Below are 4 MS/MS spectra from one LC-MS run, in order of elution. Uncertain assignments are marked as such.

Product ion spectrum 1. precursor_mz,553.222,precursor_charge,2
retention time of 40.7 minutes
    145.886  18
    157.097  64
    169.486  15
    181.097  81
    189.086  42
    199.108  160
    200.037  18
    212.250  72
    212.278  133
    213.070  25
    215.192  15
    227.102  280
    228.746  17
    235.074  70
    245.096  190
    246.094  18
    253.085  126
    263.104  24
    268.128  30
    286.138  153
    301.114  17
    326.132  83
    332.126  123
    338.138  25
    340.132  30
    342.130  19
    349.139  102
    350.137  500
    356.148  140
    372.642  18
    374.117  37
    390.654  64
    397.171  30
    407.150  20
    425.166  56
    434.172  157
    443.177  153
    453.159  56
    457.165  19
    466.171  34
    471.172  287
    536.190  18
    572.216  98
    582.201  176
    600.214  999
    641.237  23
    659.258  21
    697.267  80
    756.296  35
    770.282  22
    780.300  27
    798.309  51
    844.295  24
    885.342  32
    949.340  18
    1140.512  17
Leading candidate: GVPEEDEPM[Oxidation]S - 45%
Fragment matches: 157.097 b2; 189.086 y2-CH4SO; 235.074 y2-H2O; 253.085 y2; 286.138 y3-CH4SO; 332.126 y3-H2O; 350.137 y3; 756.296 b7; 885.342 y8-CH4SO; 949.340 y8

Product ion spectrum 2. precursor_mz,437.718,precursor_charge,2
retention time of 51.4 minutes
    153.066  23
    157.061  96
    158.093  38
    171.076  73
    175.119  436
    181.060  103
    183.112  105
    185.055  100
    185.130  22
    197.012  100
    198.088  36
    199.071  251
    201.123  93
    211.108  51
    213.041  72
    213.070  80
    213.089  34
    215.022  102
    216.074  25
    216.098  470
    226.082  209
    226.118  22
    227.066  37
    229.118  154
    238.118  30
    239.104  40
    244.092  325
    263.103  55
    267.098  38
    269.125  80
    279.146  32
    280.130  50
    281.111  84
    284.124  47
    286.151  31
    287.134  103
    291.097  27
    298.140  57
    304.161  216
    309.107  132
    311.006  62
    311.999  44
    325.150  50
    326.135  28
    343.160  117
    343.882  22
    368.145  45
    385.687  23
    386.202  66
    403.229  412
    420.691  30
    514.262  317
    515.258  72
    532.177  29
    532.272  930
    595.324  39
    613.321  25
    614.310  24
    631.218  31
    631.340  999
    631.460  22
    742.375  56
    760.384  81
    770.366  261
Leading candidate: NEVEVER - 95%
Share of listed intensity explained: 67% | Backbone bonds with an ion: 6 of 6
Fragment matches: 158.093 y1-NH3; 175.119 y1; 201.123 internal-EV-CO; 211.108 internal-EV-H2O; 216.098 a2; 226.082 b2-H2O; 227.066 b2-NH3; 229.118 internal-EV; 244.092 b2; 286.151 y2-H2O; 287.134 y2-NH3; 304.161 y2; 325.150 b3-H2O; 326.135 b3-NH3; 343.160 b3; 386.202 y3-NH3; 403.229 y3; 514.262 y4-H2O; 532.272 y4; 614.310 y5-NH3; 631.340 y5; 742.375 y6-H2O; 760.384 y6

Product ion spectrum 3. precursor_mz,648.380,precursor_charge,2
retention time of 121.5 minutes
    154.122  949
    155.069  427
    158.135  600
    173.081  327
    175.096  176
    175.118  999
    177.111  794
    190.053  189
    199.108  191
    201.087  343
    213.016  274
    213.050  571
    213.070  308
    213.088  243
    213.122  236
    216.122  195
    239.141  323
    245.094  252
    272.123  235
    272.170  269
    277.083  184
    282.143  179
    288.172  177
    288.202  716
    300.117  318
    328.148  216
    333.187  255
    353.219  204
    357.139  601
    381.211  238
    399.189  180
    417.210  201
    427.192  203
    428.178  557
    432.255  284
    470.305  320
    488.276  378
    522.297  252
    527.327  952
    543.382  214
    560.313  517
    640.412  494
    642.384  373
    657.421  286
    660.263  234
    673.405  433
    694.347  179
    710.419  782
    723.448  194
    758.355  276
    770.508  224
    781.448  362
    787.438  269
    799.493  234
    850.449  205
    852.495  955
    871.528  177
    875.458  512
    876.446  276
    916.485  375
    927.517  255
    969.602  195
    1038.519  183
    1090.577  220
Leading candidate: unassigned

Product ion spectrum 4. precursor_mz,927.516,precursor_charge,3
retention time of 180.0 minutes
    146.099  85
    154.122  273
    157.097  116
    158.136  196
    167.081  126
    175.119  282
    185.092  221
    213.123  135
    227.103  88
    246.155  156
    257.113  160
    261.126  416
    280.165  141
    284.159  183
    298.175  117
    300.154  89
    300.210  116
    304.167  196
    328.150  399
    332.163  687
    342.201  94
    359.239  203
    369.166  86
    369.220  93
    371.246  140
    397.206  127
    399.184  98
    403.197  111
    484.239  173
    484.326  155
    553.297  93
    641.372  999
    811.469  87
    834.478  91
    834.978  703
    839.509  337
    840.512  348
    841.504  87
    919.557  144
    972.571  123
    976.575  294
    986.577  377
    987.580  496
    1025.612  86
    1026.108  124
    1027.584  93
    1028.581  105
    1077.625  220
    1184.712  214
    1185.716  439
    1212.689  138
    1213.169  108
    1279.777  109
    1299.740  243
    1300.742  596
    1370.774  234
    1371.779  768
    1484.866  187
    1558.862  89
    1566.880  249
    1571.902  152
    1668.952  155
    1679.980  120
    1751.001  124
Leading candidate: no confident match

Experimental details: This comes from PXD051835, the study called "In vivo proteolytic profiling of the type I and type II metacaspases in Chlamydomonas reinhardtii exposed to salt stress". The biological material was derived from Chlamydomonas reinhardtii. Experimental condition: material: cells; extract: N-terminal peptides enriched by strong cation exchange; mix: wild type (light label) and metacaspase mutant (heavy label). The peptides result from digestion with trypsin. Instrument: Q Exactive HF (fragmentation by HCD).